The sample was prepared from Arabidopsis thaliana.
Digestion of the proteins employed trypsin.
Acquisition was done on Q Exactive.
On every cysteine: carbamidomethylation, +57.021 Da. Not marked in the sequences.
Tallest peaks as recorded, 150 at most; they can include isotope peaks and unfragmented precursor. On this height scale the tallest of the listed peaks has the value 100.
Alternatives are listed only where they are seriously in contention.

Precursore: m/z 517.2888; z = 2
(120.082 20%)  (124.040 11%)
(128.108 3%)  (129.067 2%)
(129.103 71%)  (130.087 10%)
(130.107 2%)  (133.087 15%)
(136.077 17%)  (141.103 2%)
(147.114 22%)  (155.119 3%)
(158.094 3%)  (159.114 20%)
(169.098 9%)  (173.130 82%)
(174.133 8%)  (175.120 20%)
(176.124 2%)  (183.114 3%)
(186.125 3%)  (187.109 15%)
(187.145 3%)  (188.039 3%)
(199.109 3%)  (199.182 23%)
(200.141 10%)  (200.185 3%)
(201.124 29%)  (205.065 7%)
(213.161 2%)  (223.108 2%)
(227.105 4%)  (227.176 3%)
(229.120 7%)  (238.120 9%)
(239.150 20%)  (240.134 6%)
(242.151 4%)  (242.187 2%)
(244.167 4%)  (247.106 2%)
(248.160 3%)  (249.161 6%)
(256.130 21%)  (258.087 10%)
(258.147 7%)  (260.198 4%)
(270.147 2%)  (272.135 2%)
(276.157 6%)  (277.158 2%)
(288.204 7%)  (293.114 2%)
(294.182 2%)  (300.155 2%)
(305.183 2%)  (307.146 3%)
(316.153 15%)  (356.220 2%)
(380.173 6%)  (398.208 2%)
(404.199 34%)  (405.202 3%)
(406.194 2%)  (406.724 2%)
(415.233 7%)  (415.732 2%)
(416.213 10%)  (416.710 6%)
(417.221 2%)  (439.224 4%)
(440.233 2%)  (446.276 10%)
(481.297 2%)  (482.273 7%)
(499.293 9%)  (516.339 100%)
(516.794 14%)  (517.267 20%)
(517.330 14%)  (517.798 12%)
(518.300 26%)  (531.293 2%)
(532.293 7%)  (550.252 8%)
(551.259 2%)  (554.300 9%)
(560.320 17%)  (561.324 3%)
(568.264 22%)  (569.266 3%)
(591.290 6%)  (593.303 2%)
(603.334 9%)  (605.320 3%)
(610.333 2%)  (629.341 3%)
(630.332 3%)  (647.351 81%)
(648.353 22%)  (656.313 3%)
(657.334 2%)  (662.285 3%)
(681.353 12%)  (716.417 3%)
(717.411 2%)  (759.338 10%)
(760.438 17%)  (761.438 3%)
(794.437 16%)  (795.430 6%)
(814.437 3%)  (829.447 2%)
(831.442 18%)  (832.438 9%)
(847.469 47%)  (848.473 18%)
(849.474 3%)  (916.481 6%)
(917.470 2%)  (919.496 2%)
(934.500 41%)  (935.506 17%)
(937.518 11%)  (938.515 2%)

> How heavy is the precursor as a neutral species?
It comes to 1032.563 Da, via (m/z − 1.00728) × 2.

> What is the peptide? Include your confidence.
VSSISNGTIR (high)

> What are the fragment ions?
158.094 y1-NH3, 159.114 a2, 169.098 b2-H2O, 175.120 y1, 176.124 y1 isotope, 187.109 b2, 256.130 b3-H2O, 288.204 y2, 415.233 y8-H2O++, 415.732 y8-H2O++ isotope, 446.276 y4, 560.320 y5, 561.324 y5 isotope, 629.341 y6-H2O, 630.332 y6-NH3, 647.351 y6, 648.353 y6 isotope, 760.438 y7, 761.438 y7 isotope, 847.469 y8, 848.473 y8 isotope, 849.474 y8 2nd isotope, 916.481 y9-H2O, 917.470 y9-NH3, 934.500 y9, 935.506 y9 isotope

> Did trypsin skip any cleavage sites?
None were missed.

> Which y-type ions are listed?
y1, y2, y4, y5, y6, y7, y8 and y9.

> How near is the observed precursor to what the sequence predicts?
The calculated m/z comes out at 517.2855, for an error of +6.5 ppm.

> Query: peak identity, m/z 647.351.
You are looking at y6 at m/z 647.351, which corresponds to the last 6 residues (SNGTIR), charge 1+.